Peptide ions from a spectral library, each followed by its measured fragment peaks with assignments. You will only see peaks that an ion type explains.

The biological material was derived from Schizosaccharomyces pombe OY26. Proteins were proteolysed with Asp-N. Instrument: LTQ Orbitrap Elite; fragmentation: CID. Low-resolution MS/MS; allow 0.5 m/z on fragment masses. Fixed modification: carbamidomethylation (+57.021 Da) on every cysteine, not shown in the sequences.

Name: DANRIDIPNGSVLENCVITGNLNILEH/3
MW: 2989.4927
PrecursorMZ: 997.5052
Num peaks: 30
398.24 17 y3
570.20 16 b5
625.27 24 y5
683.46 15 b13++
685.23 49 b6
738.47 13 y6
798.36 100 b7
799.49 45 b7 isotope
852.39 30 y7
884.94 20 b16++
909.49 97 y8
910.44 36 y8 isotope
934.59 34 b17++
1010.48 48 y9
1011.45 26 y9 isotope
1041.39 16 b19++
1097.54 62 y20++
1123.42 85 y10
1124.57 37 y10 isotope
1153.53 18 b11 or y21++
1183.57 24 b22++
1222.56 22 y11
1223.72 16 y11 isotope
1240.74 23 b23++
1252.48 26 b12
1253.61 10 b12 isotope
1296.96 25 b24++
1354.17 9 b25++
1365.62 9 b13
1496.63 19 y13
Estimated confidence: 0.99

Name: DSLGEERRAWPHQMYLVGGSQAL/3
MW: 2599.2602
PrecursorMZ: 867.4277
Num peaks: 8
717.89 11 b12++
800.43 43 y21+++ or b21+++
824.03 87 b22+++
929.26 17 b15++
985.86 48 y17++ or b16++
1035.26 100 b17++
1063.44 10 b18++
1199.92 40 y21++ or b21++
Estimated confidence: 0.99

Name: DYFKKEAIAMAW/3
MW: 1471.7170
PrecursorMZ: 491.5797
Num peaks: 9
187.05 3 y1-H2O
188.03 14 y1-NH3
205.03 12 y1
251.12 8 a2
276.12 4 y2
279.02 4 b2
426.20 3 b3
599.55 16 b10++
635.16 100 b11++
Estimated confidence: 0.99